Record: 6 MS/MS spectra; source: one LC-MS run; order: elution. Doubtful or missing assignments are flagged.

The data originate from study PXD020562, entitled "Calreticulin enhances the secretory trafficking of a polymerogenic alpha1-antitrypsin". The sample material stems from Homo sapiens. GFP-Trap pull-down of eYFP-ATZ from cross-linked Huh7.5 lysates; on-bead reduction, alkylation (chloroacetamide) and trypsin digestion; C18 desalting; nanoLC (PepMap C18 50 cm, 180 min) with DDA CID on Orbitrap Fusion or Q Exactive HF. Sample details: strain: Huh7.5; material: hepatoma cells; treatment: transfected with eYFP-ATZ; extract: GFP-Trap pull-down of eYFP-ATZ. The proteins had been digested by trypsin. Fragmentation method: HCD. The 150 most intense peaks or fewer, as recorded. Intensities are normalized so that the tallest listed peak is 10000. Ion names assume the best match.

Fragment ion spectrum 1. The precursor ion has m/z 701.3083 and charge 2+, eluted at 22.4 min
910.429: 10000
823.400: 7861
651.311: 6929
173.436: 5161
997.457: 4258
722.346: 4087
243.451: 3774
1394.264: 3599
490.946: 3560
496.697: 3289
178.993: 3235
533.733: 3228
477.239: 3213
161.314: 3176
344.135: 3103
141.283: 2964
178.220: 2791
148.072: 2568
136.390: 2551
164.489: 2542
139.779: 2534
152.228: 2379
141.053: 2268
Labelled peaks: y4 (477.24) | y6 (651.31) | y7 (722.35) | y8 (823.40) | y9 (910.43) | y10 (997.46)
Best match: TDSTSSTASSTSNR
Probability: 90%
Calculated monoisotopic mass: 1400.6015 Da
Mass error: +0.4 ppm
Explained intensity: 41%
Bonds covered: 6 of 13

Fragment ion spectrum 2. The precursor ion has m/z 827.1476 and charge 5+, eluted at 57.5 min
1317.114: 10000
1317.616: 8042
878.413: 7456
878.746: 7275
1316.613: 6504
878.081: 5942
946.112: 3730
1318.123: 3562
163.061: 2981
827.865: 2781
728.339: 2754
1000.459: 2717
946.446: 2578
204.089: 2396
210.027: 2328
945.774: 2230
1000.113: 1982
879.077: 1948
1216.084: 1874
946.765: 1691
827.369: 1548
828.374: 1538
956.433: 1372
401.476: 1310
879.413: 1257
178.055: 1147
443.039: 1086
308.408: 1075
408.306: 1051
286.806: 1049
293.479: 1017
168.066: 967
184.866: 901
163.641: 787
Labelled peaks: -
Best match: unknown

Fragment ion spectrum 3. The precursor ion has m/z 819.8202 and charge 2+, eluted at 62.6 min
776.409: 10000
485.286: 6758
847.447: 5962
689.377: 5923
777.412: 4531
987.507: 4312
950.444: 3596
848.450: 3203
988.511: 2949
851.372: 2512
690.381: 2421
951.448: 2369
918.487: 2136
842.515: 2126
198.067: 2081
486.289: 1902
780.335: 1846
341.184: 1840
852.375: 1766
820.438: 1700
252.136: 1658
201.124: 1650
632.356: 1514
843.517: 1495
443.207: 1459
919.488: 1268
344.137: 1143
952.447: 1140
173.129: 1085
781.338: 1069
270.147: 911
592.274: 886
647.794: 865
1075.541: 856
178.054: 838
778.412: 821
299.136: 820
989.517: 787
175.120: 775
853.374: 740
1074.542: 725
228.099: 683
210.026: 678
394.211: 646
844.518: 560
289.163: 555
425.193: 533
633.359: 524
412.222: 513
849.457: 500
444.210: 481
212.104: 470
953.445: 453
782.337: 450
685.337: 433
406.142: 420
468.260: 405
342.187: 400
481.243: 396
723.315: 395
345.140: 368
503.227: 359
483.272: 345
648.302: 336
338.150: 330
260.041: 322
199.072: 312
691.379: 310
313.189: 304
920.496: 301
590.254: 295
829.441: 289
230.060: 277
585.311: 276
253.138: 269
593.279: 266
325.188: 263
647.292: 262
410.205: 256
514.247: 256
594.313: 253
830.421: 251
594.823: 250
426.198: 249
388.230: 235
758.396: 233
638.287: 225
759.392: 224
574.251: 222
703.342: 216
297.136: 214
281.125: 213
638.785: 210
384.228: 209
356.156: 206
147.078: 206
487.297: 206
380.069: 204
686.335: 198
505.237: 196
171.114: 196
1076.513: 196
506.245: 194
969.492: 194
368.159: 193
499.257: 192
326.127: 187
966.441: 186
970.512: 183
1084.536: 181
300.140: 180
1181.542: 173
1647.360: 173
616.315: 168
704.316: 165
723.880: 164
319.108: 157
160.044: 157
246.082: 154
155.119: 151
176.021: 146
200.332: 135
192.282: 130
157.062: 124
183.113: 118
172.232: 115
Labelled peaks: -
Best match: no confident match

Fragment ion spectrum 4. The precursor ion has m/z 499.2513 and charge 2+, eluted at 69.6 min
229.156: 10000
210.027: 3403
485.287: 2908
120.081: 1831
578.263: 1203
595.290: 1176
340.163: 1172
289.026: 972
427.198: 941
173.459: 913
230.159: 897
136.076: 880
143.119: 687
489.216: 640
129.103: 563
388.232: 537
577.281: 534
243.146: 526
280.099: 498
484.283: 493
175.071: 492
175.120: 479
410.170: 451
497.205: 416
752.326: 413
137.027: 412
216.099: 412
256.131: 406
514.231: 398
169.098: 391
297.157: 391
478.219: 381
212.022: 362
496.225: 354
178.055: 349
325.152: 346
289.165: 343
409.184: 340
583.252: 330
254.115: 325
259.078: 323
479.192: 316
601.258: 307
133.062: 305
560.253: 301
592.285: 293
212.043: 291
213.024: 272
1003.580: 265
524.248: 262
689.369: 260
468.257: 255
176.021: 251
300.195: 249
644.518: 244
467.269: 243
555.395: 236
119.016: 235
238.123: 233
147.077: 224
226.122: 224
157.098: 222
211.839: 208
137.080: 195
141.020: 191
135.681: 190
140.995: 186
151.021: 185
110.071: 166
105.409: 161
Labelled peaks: y2 (229.16) | y3 (300.20) | y5 (484.28) | b2 (175.07) | b6 (514.23) | b7 (601.26) | b3-18 (254.12) | b4-18 (325.15) | b6-18 (496.23) | b6-17 (497.21) | b7-18 (583.25) | b9-17 (752.33) | a2 (147.08) | int. PAG (226.12) | int. SPA-18 (238.12) | int. SPA (256.13) | int. PAGN (340.16) | int. PAGNS (427.20) | int. PAGNSP (524.25) | y2 isotope (230.16)
Best match: SSPAGNSPAPL
Probability: 99%
Calculated monoisotopic mass: 996.4876 Da
Mass error: +0.4 ppm
Explained intensity: 40%
Bonds covered: 5 of 10

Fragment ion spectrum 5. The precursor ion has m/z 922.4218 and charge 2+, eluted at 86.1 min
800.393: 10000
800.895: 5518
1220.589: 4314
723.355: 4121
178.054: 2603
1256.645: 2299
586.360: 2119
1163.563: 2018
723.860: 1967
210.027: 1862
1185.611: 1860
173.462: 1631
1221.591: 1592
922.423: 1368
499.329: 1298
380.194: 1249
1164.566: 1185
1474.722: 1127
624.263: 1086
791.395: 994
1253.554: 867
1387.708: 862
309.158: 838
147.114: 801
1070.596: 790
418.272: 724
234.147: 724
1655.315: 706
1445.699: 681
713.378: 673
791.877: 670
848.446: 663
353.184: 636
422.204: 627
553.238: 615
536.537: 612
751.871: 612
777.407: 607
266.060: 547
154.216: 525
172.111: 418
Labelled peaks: y1 (147.11) | y2 (234.15) | y4 (418.27) | y7 (777.41) | y8 (848.45) | y11 (1163.56) | y12 (1220.59) | y15 (1445.70) | y15^2+ (723.36) | y16^2+ (751.87) | y17^2+ (800.39) | b6 (553.24) | b7 (624.26) | y17-18^2+ (791.40) | y17-17^2+ (791.88) | parent^2+ (922.42) | int. PGPG (309.16) | int. PGPGA (380.19) | y15^2+ isotope (723.86) | y17^2+ isotope (800.90) | y11 isotope (1164.57) | y12 isotope (1221.59)
Best match: EDPGPGAGPSMAETEALSK
Probability: 99%
Calculated monoisotopic mass: 1842.8306 Da
Mass error: -0.8 ppm
Explained intensity: 66%
Bonds covered: 11 of 18
Further peaks fit a co-eluting peptide: ELQSMADQEQVSPAAIK/2 at m/z 922.96, with y5 (499.33) | y6 (586.36) | y10 (1070.60) | y11 (1185.61) | y14 (1474.72)

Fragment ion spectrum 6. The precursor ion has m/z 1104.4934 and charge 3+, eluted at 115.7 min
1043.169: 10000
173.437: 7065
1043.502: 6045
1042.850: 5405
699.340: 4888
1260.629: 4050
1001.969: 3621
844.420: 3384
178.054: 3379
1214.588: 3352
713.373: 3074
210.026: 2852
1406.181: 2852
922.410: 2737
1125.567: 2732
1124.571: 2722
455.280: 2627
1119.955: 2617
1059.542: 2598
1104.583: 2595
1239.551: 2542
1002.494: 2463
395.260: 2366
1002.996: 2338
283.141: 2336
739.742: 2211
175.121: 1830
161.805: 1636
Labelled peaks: -
Best match: unidentified